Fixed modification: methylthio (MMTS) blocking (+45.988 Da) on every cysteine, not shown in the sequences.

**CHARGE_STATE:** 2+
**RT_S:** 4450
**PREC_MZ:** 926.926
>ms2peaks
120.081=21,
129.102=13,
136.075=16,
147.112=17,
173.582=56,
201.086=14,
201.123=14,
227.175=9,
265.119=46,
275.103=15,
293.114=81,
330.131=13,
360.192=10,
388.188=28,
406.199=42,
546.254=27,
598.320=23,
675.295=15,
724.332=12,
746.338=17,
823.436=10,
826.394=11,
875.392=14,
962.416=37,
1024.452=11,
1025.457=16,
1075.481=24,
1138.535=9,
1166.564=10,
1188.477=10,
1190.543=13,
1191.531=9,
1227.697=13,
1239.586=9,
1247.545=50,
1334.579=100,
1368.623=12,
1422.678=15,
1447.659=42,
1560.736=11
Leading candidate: EYLLSGDISEAEHCLK
Probability: 99%
Mods: only the fixed ones | Chemical formula: C79H125N19O28S2 | Calculated mass: 1851.8383 Da | Protein: Programmed cell death protein 4 (Pdcd4, Q61823) | Residues: 337-352 | Organism: Mus musculus | Order not shown by the fragments: E1-Y2, G6-D7, H13-L15
Fragment ions:
129.102,y1-H2O
136.075,Y immonium
147.112,y1
201.086,int EA
201.123,int LS
227.175,int LL
265.119,a2
275.103,b2-H2O
293.114,b2
330.131,int EAE
388.188,b3-H2O
406.199,b3
546.254,y4
675.295,y5
724.332,y13 2+
746.338,y6
875.392,y7
962.416,y8
1075.481,y9
1247.545,y11
1334.579,y12
1447.659,y13
1560.736,y14

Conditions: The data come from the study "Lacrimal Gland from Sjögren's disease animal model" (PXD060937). Species sampled: Mus musculus. For digestion, trypsin was used. Precursors were fragmented using HCD; instrument: Orbitrap Fusion ETD.